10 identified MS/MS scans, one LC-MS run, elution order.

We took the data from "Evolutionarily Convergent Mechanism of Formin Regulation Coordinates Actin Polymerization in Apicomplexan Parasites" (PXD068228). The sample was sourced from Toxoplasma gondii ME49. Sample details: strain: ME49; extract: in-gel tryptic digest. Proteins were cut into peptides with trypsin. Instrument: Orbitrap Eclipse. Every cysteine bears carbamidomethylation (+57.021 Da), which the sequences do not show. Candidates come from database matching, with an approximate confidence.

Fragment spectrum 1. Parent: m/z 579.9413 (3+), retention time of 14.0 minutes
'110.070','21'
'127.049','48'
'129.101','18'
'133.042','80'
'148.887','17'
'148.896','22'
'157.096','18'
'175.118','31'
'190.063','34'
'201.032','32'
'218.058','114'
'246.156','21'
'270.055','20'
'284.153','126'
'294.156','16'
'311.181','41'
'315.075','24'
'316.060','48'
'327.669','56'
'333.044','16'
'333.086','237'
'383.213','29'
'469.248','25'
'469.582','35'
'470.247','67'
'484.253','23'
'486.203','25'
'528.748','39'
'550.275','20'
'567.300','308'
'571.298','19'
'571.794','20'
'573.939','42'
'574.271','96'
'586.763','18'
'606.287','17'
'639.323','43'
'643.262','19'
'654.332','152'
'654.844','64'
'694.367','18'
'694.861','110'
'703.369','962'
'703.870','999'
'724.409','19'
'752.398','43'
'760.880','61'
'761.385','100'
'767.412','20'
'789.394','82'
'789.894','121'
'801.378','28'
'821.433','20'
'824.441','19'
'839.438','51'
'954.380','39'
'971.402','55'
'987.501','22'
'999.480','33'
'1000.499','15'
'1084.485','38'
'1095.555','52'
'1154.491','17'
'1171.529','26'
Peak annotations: H immonium 110.070, a1 133.042, y1 175.118, a2 190.063, b2 218.058, y2 246.156, y5^2 284.153, int(PGR) 311.181, b3-H2O 315.075, y6^2 327.669, b3 333.086, y3 383.213, y14^3 469.248, y14^3 isotope 469.582, y4 470.247, b10^2 486.203, y5-NH3 550.275, y5 567.300, precursor-H2O^3 573.939, precursor-NH3^3 574.271, b6 643.262, y6 654.332, y13^2 654.844, y14-H2O^2 694.367, y14-NH3^2 694.861, y14^2 703.369, y14^2 isotope 703.870, y15^2 760.880, y15^2 isotope 761.385, y7 767.412, y16^2 789.394, y16^2 isotope 789.894, y8 824.441, b10-NH3 954.380, b10 971.402, b11 1084.485, y11 1095.555, b12-NH3 1154.491, b12 1171.529
Call: CGDPGRPSSGLSPSHAR (high, 99%)
Intensity explained: 87%; Bond coverage: 13 of 16; From protein: Trichohyalin (TGME49_225200, S8EXC3)

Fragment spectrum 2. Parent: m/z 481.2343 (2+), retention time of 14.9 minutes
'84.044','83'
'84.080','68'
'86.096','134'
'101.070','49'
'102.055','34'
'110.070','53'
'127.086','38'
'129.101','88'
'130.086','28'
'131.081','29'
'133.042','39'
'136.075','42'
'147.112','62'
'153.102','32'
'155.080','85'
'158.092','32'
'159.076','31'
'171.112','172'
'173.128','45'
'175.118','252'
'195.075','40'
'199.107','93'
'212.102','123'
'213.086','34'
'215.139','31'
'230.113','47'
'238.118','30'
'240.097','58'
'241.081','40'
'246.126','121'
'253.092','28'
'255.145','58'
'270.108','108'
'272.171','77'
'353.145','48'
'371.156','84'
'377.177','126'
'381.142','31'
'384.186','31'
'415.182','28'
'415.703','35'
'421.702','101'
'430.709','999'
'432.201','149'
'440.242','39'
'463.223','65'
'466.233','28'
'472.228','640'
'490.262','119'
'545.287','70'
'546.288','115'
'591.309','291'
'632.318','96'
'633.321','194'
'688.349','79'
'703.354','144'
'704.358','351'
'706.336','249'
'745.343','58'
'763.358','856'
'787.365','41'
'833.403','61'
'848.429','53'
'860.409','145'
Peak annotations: L/I immonium 86.096, int(PG-CO) 127.086, int(PG) 155.080, y1-NH3 158.092, a2 171.112, y1 175.118, b2 199.107, int(TI) 215.139, b3-H2O 238.118, int(PGD) 270.108, b4-H2O 353.145, b4 371.156, y3 377.177, y8-H2O^2 421.702, y8^2 430.709, precursor-H2O^2 472.228, y4 490.262, y5 591.309, y6 706.336, y7-H2O 745.343, y7 763.358, y8 860.409
Call: TPGDTISDR (high, 99%)
Intensity explained: 62%; Bond coverage: 7 of 8; From protein: ATPase, putative (TGME49_255350, S8F6L0)

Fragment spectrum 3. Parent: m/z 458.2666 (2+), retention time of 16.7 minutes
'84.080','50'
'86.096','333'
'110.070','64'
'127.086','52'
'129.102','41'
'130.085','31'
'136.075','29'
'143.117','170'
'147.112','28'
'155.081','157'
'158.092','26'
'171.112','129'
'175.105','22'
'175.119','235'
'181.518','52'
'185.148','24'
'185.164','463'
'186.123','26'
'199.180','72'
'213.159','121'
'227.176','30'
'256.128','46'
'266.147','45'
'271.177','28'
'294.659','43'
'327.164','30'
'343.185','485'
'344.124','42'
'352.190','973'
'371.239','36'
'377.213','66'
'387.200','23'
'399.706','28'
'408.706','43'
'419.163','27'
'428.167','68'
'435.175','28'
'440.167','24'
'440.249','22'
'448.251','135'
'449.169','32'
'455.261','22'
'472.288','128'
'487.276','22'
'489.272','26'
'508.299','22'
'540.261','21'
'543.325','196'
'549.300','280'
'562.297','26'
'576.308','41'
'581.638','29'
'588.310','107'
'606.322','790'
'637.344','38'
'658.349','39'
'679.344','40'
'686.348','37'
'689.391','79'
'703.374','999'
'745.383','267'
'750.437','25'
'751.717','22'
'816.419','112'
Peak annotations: L/I immonium 86.096, int(PG-CO) 127.086, int(PG) 155.081, y1-NH3 158.092, y1 175.119, a2 185.164, b2 213.159, int(PGT) 256.128, y5-H2O^2 266.147, y6-H2O^2 294.659, int(PGTA) 327.164, y7-H2O^2 343.185, y7^2 352.190, y3 377.213, y4 448.251, y5 549.300, y6-H2O 588.310, y6 606.322, y7-NH3 686.348, y7 703.374
Call: LVPGTATTR (high, 99%)
Intensity explained: 70%; Bond coverage: 6 of 8; From protein: Coatomer protein complex, subunit alpha, putative (TGME49_240650, A0A125YGM1)
Likely also present: VASDAPLSR, 2+, precursor 458.25. Ions: b2 171.112, y4 472.288, y5 543.325, y6 658.349, y7 745.383, y8 816.419

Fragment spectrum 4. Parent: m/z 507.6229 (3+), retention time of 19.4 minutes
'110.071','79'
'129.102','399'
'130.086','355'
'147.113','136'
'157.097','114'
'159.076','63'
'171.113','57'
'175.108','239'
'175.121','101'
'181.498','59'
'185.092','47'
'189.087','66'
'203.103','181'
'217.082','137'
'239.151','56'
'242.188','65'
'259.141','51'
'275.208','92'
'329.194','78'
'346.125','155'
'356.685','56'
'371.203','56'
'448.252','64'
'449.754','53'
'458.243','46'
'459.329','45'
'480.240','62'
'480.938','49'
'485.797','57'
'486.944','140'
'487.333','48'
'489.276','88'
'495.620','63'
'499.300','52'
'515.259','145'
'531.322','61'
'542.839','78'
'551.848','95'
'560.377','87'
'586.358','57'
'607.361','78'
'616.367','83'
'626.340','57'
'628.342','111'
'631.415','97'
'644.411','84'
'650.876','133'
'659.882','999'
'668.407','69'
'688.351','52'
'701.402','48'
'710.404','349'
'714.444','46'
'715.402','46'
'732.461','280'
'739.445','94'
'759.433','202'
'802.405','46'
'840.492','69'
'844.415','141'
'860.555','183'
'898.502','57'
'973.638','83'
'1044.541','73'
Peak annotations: y1-H2O 129.102, y1-NH3 130.086, y1 147.113, a2 175.108, b2-H2O 185.092, int(TS) 189.087, b2 203.103, int(SE) 217.082, int(LK) 242.188, y2 275.208, int(SEE) 346.125, y4 459.329, y10-H2O^2 542.839, y10^2 551.848, y5 560.377, y11-H2O^2 607.361, y11^2 616.367, y6 631.415, y12-H2O^2 650.876, y12^2 659.882, y13-H2O^2 701.402, y13^2 710.404, y7-H2O 714.444, y7 732.461, y8 860.555, y9 973.638
Call: TTSEELKTATALKK (high, 99%)
Intensity explained: 61%; Bond coverage: 12 of 13

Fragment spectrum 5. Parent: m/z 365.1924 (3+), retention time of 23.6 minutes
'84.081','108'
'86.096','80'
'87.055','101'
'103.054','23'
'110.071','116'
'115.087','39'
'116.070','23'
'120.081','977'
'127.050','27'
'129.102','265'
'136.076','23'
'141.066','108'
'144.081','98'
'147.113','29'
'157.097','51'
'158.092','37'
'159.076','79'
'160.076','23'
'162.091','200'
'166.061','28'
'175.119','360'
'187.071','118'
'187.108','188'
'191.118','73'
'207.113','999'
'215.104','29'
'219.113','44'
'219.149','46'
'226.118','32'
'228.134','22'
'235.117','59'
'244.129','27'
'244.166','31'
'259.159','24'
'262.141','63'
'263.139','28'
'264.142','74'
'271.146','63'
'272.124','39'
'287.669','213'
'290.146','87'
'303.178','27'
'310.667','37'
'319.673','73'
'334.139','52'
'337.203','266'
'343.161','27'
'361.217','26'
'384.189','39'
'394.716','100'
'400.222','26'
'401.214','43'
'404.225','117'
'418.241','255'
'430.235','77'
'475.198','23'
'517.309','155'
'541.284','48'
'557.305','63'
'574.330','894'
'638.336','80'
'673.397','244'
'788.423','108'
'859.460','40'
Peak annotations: K-NH3 immonium 84.081, F immonium 120.081, int(VG-CO) 129.102, int(VG) 157.097, y1-NH3 158.092, int(AD-CO) 159.076, y1 175.119, int(AD) 187.071, int(DV-CO) 187.108, int(FA-CO) 191.118, a2 207.113, int(DV) 215.104, int(FA) 219.113, y4^2 259.159, int(DVG) 272.124, y5^2 287.669, y2 290.146, int(FAD) 334.139, y6^2 337.203, int(ADVG) 343.161, y7^2 394.716, int(GVKD) 400.222, y3-NH3 401.214, y3 418.241, y8^2 430.235, y4 517.309, y5-NH3 557.305, y5 574.330, y6 673.397, y7 788.423, y8 859.460
Call: SFADVGVKDR (high, 99%)
Intensity explained: 77%; Bond coverage: 8 of 9; From protein: Succinate dehydrogenase [ubiquinone] flavoprotein subunit, mitochondrial (TGME49_215590, A0A125YI83)
Likely also present: DKACVFVPHTAGR, 4+, precursor 365.19. Ions: b2 244.129, y3 303.178, y4 404.225, b4 475.198, y5 541.284, y6 638.336

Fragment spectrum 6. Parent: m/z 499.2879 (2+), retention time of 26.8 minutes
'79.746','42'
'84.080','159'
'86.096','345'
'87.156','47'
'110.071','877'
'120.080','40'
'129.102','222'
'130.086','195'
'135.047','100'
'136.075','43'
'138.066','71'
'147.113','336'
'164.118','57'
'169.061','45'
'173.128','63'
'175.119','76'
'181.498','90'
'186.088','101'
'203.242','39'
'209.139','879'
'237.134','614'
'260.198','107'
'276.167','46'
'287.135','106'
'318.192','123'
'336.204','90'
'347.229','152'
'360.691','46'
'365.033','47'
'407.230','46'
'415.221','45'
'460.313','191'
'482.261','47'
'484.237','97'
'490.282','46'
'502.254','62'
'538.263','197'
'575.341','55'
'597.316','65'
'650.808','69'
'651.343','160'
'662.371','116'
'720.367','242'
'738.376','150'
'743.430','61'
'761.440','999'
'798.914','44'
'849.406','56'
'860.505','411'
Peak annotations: K-NH3 immonium 84.080, L/I immonium 86.096, H immonium 110.071, y1-H2O 129.102, y1-NH3 130.086, y1 147.113, a2 209.139, b2 237.134, y2 260.198, b3-H2O 318.192, b3 336.204, y3 347.229, b7-H2O^2 360.691, int(VSDL) 415.221, y4 460.313, precursor-H2O^2 490.282, b5 538.263, y5 575.341, b6 651.343, y6 662.371, b7-H2O 720.367, b7 738.376, y7-H2O 743.430, y7 761.440, y8 860.505
Call: HVVSDLSLK (high, 99%)
Intensity explained: 82%; Bond coverage: 8 of 8; From protein: Heat shock protein 101, putative (TGME49_257990, S8GLC5)

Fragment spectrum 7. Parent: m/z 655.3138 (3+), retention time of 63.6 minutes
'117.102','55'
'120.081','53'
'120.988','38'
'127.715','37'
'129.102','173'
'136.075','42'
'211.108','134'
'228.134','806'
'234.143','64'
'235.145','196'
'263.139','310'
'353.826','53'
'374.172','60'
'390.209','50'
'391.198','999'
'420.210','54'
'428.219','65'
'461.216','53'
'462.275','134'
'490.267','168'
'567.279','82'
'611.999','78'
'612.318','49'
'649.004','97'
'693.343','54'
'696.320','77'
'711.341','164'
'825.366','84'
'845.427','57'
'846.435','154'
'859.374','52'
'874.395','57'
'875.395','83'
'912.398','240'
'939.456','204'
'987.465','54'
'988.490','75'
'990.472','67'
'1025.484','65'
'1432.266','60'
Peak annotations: F immonium 120.081, y1-H2O 129.102, y2 234.143, y4 420.210, y5 567.279, y6 696.320, b7 711.341, y7 825.366, y8 912.398, b9 939.456, y9 1025.484
Call: SLHTGTNLDLSEEFADSK (fairly high, 90%)
Intensity explained: 23%; Bond coverage: 8 of 17; From protein: FHA domain-containing protein (TGME49_267600, S8EYV9)

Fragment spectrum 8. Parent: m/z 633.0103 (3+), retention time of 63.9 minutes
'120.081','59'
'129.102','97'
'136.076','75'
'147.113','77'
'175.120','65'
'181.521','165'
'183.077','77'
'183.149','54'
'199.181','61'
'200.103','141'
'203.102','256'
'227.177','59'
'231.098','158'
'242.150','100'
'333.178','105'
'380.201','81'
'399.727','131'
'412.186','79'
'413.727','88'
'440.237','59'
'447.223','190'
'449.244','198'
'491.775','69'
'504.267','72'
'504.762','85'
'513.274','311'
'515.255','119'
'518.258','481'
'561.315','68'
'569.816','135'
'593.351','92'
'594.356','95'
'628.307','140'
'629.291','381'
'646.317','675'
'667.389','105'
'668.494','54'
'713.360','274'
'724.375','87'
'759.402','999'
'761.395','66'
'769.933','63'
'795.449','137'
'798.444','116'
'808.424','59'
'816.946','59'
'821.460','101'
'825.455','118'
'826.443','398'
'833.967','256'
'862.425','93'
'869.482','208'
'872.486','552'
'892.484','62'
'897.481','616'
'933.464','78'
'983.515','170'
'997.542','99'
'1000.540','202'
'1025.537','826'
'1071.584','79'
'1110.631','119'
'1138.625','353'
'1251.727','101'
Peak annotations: y1-H2O 129.102, y1 147.113, int(LL-CO) 199.181, int(AQ) 200.103, a2 203.102, int(LL) 227.177, b2 231.098, int(QL) 242.150, y3 333.178, y7^2 380.201, b7^2 413.727, b8-H2O^2 440.237, y4 447.223, b8^2 449.244, y9-H2O^2 491.775, b9-H2O^2 504.267, b9-NH3^2 504.762, b9^2 513.274, b4 515.255, y5 518.258, b10^2 569.816, y6-H2O 628.307, y6-NH3 629.291, y6 646.317, b6 713.360, y7 759.402, y14^2 769.933, a7 798.444, y15-NH3^2 825.455, b7 826.443, y15^2 833.967, a8 869.482, y8 872.486, b8 897.481, y9-NH3 983.515, a9 997.542, y9 1000.540, b9 1025.537, y10 1071.584, a10 1110.631, b10 1138.625
Call: TEQRPTLAQLLQANGEK (high, 99%)
Intensity explained: 83%; Bond coverage: 13 of 16; From protein: Transcription factor E(Y)2 (TGME49_212860, S8GRG7)

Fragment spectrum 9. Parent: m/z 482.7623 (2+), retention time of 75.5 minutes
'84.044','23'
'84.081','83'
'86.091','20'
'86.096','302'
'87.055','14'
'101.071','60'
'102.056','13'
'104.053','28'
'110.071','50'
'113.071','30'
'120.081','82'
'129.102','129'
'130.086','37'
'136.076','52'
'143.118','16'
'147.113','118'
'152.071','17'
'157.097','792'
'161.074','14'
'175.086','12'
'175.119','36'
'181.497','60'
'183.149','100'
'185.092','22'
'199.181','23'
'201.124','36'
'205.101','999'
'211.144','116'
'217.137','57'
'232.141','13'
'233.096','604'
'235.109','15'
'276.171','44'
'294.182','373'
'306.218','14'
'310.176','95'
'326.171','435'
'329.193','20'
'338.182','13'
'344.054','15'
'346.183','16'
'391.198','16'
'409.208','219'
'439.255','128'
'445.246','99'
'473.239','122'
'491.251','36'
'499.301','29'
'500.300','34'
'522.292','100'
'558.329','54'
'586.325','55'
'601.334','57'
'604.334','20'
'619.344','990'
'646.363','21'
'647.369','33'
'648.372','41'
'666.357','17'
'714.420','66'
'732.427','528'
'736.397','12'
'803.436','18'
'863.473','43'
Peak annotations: K-NH3 immonium 84.081, L/I immonium 86.096, M immonium 104.053, F immonium 120.081, y1-H2O 129.102, y1-NH3 130.086, y1 147.113, int(LP-CO) 183.149, a2 205.101, int(LP) 211.144, b2 233.096, y2-H2O 276.171, y2 294.182, y5^2 310.176, int(PLD) 326.171, b3 346.183, y3-H2O 391.198, y3 409.208, int(LPLD) 439.255, int(PLDF) 473.239, y4 522.292, y5-H2O 601.334, y5 619.344, y6-H2O 714.420, y6 732.427, y7 863.473
Call: TMLPLDFK (high, 99%)
Intensity explained: 75%; Bond coverage: 7 of 7; From protein: 40S ribosomal protein S7 (RPS7, A0A125YZ19)

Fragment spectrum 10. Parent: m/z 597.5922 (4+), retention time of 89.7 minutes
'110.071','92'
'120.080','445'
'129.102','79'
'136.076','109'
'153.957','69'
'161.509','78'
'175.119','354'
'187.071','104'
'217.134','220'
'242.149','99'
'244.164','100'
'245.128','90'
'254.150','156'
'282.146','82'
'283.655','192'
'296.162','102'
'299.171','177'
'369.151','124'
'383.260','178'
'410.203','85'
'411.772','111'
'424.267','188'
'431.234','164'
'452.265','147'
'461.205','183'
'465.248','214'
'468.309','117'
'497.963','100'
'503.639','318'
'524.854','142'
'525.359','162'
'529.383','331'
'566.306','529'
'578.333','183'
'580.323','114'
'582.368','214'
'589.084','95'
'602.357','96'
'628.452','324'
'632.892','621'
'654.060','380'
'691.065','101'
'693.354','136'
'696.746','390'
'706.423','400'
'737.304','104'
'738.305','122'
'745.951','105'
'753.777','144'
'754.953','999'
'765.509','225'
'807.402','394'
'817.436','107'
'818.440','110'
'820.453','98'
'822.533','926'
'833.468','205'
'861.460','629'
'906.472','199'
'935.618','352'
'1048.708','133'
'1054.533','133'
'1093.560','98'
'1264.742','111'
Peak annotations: H immonium 110.071, F immonium 120.080, y1 175.119, b2 187.071, int(PF-CO) 217.134, int(LQ) 242.149, int(PF) 245.128, b3-H2O 282.146, b5-H2O^2 283.655, int(PPT) 296.162, int(GLQ) 299.171, y6^2 383.260, b4-H2O 410.203, y7^2 411.772, b8-H2O^2 431.234, int(RPPT) 452.265, int(PFTD) 461.205, y8^2 468.309, y13^3 503.639, y9^2 524.854, y9^2 isotope 525.359, y4 529.383, b5-H2O 566.306, y10^2 582.368, y5 628.452, y11^2 632.892, y17^3 654.060, y18^3 696.746, y12^2 706.423, y13-H2O^2 745.951, y13^2 754.953, y6 765.509, y7 822.533, b8-H2O 861.460, y8 935.618, y9 1048.708
Call: EGLQRPPTPFTDLLGHVLLKR (high, 99%)
Intensity explained: 73%; Bond coverage: 14 of 20; From protein: Apicoplast-associated thioredoxin family protein Atrx1 (TGME49_312110, S8EUK3)